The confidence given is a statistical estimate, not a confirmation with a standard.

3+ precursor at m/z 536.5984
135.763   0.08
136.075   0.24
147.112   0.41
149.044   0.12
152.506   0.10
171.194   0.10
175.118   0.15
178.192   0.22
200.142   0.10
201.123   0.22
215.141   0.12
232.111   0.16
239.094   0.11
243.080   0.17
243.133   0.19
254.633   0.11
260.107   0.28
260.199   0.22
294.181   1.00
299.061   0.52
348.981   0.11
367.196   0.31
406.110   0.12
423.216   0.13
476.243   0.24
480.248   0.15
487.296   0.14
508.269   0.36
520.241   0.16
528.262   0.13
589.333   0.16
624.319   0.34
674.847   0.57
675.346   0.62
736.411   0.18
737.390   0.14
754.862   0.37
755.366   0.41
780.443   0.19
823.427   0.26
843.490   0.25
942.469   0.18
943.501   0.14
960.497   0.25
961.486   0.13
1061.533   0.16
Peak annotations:
675.346,y13 2+ iso1
674.847,y13 2+
147.112,y1
755.366,y14 2+ iso1
754.862,y14 2+
624.319,y12 2+
260.107,b2
823.427,y8
960.497,y9
476.243,y5
736.411,y7
942.469,y9-H2O
232.111,a2
589.333,y6
1061.533,y10
Hits:
#1 VC(cam)TSVTHSFISAGNK - near certain
Chemical formula: C68H110N20O23S
Monoisotopic mass: 1606.7773 Da
Precursor error: -2.5 ppm
Share of listed intensity explained: 42%
Bonds covered: 10 of 14
Protein's organism: Homo sapiens
Residues whose order the peaks leave open: S4-V5, S11-N14

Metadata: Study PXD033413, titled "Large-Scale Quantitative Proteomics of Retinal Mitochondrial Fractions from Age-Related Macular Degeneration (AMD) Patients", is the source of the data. The origin of the sample is Homo sapiens. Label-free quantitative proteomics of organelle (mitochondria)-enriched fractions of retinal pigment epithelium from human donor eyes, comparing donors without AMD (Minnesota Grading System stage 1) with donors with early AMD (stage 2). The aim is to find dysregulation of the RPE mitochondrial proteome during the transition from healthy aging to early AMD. Sample details: material: retinal pigment epithelium, organelle-enriched fraction; clinical group: early AMD (Minnesota Grading System stage 2). Cleavage enzyme: trypsin. Acquisition instrument: Orbitrap Fusion Lumos.